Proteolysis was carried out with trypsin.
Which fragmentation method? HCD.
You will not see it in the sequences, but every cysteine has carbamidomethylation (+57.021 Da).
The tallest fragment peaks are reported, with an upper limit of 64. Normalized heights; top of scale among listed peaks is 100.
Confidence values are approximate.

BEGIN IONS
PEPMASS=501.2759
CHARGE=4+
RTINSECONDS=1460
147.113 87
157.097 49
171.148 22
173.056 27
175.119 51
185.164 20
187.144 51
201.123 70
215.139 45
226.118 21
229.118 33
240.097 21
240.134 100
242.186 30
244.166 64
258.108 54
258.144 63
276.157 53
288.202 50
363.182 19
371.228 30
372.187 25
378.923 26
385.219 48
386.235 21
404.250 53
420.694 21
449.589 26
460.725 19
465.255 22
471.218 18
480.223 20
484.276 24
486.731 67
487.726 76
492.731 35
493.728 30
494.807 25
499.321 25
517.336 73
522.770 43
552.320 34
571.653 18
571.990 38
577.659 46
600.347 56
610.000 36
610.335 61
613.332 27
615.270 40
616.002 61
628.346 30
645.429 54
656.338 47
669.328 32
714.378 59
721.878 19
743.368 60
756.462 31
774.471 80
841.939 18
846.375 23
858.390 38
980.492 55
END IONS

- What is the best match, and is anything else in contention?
  [Carbamyl]-LDLRDDKDTIEKLKEK
Certainty: almost certain
Other possibilities: none in contention

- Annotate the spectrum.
  y1 at 147.113, y2 at 276.157, y3 at 404.250, y4 at 517.336, y5 at 645.429, y6 at 774.471, y8(2+) at 494.807, y9(2+) at 552.320, y11(3+) at 449.589, y14(3+) at 577.659, y15(3+) at 616.002, b1 at 157.097, b5 at 656.338, y2-18 at 258.144, y3-18 at 386.235, y4-18 at 499.321, y6-18 at 756.462, a5 at 628.346, int IEK at 371.228, int DLR at 385.219

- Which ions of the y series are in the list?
  y1, y2, y3, y4, y5, y6, y8, y9, y11, y14 and y15.

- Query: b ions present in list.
  b1 and b5.

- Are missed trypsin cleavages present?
  4 left uncut: after R4, K7, K12 and K14.